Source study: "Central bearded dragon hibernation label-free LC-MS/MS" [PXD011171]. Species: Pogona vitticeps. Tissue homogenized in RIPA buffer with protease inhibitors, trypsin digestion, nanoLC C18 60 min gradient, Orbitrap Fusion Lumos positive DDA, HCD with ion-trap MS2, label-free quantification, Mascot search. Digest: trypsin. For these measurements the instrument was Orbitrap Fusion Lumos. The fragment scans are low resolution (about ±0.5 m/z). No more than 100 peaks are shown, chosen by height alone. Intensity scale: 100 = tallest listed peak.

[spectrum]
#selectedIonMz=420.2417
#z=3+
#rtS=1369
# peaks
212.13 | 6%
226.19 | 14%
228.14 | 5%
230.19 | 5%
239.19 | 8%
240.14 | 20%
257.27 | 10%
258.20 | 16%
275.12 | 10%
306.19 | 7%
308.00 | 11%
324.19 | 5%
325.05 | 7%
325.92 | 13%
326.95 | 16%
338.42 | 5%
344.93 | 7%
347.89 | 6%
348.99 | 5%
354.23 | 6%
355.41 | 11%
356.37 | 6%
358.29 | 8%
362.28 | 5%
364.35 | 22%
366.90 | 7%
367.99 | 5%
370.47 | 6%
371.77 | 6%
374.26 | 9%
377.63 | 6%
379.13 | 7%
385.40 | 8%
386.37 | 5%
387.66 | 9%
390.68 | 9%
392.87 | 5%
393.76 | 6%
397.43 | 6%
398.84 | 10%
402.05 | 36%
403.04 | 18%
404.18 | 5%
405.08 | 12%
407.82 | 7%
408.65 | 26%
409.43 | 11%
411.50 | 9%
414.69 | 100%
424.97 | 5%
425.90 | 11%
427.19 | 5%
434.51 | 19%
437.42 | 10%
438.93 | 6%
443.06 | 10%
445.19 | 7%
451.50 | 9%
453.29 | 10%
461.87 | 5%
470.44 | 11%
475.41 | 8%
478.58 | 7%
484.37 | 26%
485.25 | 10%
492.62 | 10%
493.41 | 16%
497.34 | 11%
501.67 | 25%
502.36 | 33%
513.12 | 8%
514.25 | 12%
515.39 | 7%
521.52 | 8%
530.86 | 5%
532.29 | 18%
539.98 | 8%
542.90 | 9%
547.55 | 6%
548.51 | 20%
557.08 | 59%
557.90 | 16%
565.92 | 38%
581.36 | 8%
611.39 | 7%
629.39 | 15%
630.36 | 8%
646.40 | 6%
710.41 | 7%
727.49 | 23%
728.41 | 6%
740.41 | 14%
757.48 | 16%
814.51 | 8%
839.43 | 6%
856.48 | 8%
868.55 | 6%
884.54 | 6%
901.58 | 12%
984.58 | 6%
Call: KQTSSPKQVQK [high]
PTMs: none; Formula: C53H95N17O18; Explained intensity: 29%; From protein: Myotilin isoform X1 (MYOT, A0ABM5FLE2)
Peak labels: y2 275.12 | y3 374.26 | y4 502.36 | y6 727.49 | y6++ 364.35 | y7 814.51 | y7++ 407.82 | y8 901.58 | y8++ 451.50 | y10++ 565.92 | b3 358.29 | b5 532.29 | b6 629.39 | b7 757.48 | b9 984.58 | b10++ 557.08 | b2-H2O 239.19 | b2-NH3 240.14 | b6-H2O 611.39 | b2 or y2-H2O 257.27 | y6 iso1 728.41